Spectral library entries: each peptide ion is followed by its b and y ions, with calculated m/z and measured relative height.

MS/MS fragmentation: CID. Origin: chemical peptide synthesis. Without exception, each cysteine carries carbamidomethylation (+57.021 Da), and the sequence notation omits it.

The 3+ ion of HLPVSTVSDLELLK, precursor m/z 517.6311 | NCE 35
* 251.150   4.0 b2
* 260.197   5.0 y2
* 318.179   4.0 b6 2+
* 367.713   43.0 b7 2+
* 373.281   5.0 y3
* 409.237   24.0 y7 2+
* 411.229   35.0 b8 2+
* 447.271   8.0 b4
* 458.771   17.0 y8 2+
* 468.743   4.0 b9 2+
* 502.324   13.0 y4
* 525.285   6.0 b10 2+
* 534.303   6.0 b5
* 552.811   2.0 y10 2+
* 589.806   10.0 b11 2+
* 615.408   13.0 y5
* 635.351   29.0 b6
* 646.348   13.0 b12 2+
* 702.890   31.0 b13 2+
* 730.435   28.0 y6
* 734.420   14.0 b7
* 817.467   100.0 y7
* 916.535   5.0 y8
* 936.479   4.0 b9

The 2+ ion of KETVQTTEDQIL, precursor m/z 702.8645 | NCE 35
* 245.186   4.0 y2
* 258.145   3.0 b2
* 359.193   2.0 b3
* 373.245   2.0 y3
* 458.261   17.0 b4
* 459.232   3.0 b8 2+
* 488.271   2.0 y4
* 516.746   1.0 b9 2+
* 580.775   21.0 b10 2+
* 586.320   19.0 b5
* 617.314   4.0 y5
* 637.317   100.0 b11 2+
* 687.367   10.0 b6
* 718.362   5.0 y6
* 788.415   11.0 b7
* 819.409   14.0 y7
* 917.457   11.0 b8
* 947.468   14.0 y8
* 1032.484   6.0 b9
* 1046.536   3.0 y9
* 1147.584   2.0 y10
* 1160.543   29.0 b10
* 1273.627   1.0 b11

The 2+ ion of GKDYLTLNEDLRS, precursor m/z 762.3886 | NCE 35
* 262.151   4.0 y2
* 301.151   8.0 b3
* 367.177   3.0 y6 2+
* 375.235   72.0 y3
* 396.219   3.0 b7 2+
* 453.240   1.0 b8 2+
* 464.214   19.0 b4
* 474.243   2.0 y8 2+
* 490.262   11.0 y4
* 517.761   2.0 b9 2+
* 530.785   4.0 y9 2+
* 575.275   2.0 b10 2+
* 577.298   31.0 b5
* 612.317   5.0 y10 2+
* 619.305   13.0 y5
* 631.817   4.0 b11 2+
* 669.830   8.0 y11 2+
* 678.346   18.0 b6
* 709.867   80.0 b12 2+
* 733.348   56.0 y6
* 791.430   20.0 b7
* 846.432   42.0 y7
* 905.473   6.0 b8
* 947.479   100.0 y8
* 1034.515   9.0 b9
* 1060.563   51.0 y9
* 1149.542   65.0 b10
* 1223.627   34.0 y10
* 1262.626   5.0 b11
* 1338.654   18.0 y11

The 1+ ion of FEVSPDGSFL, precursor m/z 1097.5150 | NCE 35
* 538.251   2.0 y5
* 635.304   100.0 y6
* 675.298   2.0 b6
* 722.336   32.0 y7
* 732.320   4.0 b7
* 819.352   11.0 b8
* 821.404   5.0 y8
* 966.420   18.0 b9

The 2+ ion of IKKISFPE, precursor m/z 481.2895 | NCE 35
* 148.060   2.0 y1
* 242.186   20.0 b2
* 245.113   100.0 y2
* 370.281   9.0 b3
* 392.182   15.0 y3
* 407.763   40.0 b7 2+
* 424.747   25.0 y7 2+
* 570.397   10.0 b5
* 592.298   5.0 y5
* 717.466   66.0 b6
* 720.393   96.0 y6
* 814.519   3.0 b7
* 848.488   14.0 y7